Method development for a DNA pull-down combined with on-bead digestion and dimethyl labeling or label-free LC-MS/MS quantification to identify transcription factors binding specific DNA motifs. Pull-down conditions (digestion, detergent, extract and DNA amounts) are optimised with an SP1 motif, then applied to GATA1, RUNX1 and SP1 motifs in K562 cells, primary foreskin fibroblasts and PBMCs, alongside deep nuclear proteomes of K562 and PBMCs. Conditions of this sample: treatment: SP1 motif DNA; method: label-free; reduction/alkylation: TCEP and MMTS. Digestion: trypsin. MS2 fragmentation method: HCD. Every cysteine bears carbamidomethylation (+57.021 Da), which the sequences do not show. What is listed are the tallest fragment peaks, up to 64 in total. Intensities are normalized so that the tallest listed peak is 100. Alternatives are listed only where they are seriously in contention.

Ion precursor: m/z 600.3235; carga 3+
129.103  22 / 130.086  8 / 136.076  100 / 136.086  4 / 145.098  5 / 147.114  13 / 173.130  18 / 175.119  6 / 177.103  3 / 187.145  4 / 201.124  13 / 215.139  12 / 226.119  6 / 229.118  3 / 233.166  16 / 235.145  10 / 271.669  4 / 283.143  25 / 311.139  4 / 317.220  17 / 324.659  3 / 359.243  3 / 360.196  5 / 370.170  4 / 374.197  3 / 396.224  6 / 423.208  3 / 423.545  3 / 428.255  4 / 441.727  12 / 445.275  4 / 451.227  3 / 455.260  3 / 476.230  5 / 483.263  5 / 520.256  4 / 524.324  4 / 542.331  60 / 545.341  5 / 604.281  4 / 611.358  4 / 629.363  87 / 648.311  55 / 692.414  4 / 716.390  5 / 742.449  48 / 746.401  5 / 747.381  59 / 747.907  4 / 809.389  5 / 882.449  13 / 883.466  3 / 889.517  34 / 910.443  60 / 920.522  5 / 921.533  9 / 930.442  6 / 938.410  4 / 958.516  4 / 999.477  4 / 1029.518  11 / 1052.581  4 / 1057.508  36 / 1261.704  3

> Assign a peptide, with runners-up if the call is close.
#1 TAGRFDVYFISPQGLK (high, 99%)

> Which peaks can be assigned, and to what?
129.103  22 y1-H2O / 130.086  8 y1-NH3 / 136.076  100 Y immonium / 136.086  4 none / 145.098  5 a2 / 147.114  13 y1 / 173.130  18 int. IS-CO / 175.119  6 none / 177.103  3 none / 187.145  4 none / 201.124  13 int. IS / 215.139  12 none / 226.119  6 int. PQ / 229.118  3 none / 233.166  16 none / 235.145  10 none / 271.669  4 y5++ / 283.143  25 int. PQG / 311.139  4 int. YF / 317.220  17 y3 / 324.659  3 b6++ / 359.243  3 none / 360.196  5 none / 370.170  4 none / 374.197  3 b7++ / 396.224  6 int. PQGL / 423.208  3 none / 423.545  3 none / 428.255  4 y4-NH3 / 441.727  12 none / 445.275  4 y4 / 451.227  3 none / 455.260  3 none / 476.230  5 int. GRFD / 483.263  5 none / 520.256  4 b9-H2O++ / 524.324  4 none / 542.331  60 y5 / 545.341  5 none / 604.281  4 none / 611.358  4 y6-H2O / 629.363  87 y6 / 648.311  55 b6 / 692.414  4 none / 716.390  5 none / 742.449  48 y7 / 746.401  5 none / 747.381  59 b7 / 747.907  4 none / 809.389  5 none / 882.449  13 a8 / 883.466  3 none / 889.517  34 y8 / 910.443  60 b8 / 920.522  5 none / 921.533  9 none / 930.442  6 none / 938.410  4 none / 958.516  4 none / 999.477  4 none / 1029.518  11 a9 / 1052.581  4 y9 / 1057.508  36 b9 / 1261.704  3 none

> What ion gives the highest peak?
Identity of m/z 136.076: Y immonium - the immonium ion of tyrosine.

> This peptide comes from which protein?
Methyl-CpG-binding domain protein 4 (MBD4, O95243), residues 102 to 117.

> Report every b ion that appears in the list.
b6, b7, b8 and b9.

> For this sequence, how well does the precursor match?
Taking 600.3211 as the calculated m/z, the error equals +4.1 ppm.